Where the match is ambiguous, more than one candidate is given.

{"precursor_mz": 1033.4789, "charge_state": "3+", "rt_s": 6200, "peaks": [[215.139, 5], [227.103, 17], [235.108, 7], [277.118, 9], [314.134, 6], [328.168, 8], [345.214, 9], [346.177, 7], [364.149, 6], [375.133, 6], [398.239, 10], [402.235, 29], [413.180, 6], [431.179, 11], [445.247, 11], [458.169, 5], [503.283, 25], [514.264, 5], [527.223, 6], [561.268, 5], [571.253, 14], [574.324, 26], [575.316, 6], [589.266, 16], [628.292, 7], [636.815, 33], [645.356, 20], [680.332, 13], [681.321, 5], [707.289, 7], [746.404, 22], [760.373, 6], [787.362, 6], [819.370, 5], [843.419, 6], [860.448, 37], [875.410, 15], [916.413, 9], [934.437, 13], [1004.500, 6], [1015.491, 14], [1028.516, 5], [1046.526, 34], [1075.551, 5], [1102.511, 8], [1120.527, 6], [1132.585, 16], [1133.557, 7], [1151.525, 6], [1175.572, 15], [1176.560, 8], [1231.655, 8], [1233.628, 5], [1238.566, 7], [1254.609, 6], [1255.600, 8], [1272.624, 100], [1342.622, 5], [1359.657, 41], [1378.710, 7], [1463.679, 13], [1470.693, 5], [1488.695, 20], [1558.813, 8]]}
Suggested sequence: LTMGGEPTFVSIDDFESPEWNTAATGPTK
Probability: 0.99
Other possibilities: none found
Mods: none
Mass error: -2.5 ppm
Matched intensity: 79%
Observed mass: 3097.415 Da
Fragment assignments: 1272.624: y12, 1359.657: y13, 860.448: y9, 1046.526: y10, 636.815: y12++, 402.235: y4, 574.324: y6, 503.283: y5, 746.404: y8, 645.356: y7, 1488.695: y14, 227.103: internal EP, 589.266: b6, 1175.572: y11, 1015.491: b10-H2O, 571.253: b6-H2O, 934.437: b9, 680.332: y13++, 1463.679: b14, 445.247: internal PTFV, 431.179: internal SIDD, 277.118: internal FE, 345.214: y3, 328.168: b3-H2O, 1255.600: y23++, 346.177: b3, 1120.527: b11, 413.180: internal PEW, 787.362: b8, 527.223: internal PEWN, 364.149: internal FES, 375.133: internal MGGE, 843.419: y9-NH3, 314.134: internal ESP, 1254.609: y12-H2O, 561.268: a6, 1233.628: b12, 215.139: b2, 1470.693: y14-H2O, 1028.516: y10-H2O, 1342.622: y13-NH3

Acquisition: The analysed material came from Methylocystis hydrogenophila. The study tests whether the type IIa methanotroph Methylocystis sp. strain SC2 can use hydrogen together with methane to raise biomass and protein yield. Cultures were grown at different CH4/O2 ratios with or without added H2, and their proteomes were compared by label-free proteomics. Sample details: strain: SC2; material: cells. Protein digestion was performed with trypsin. Instrument: Q Exactive.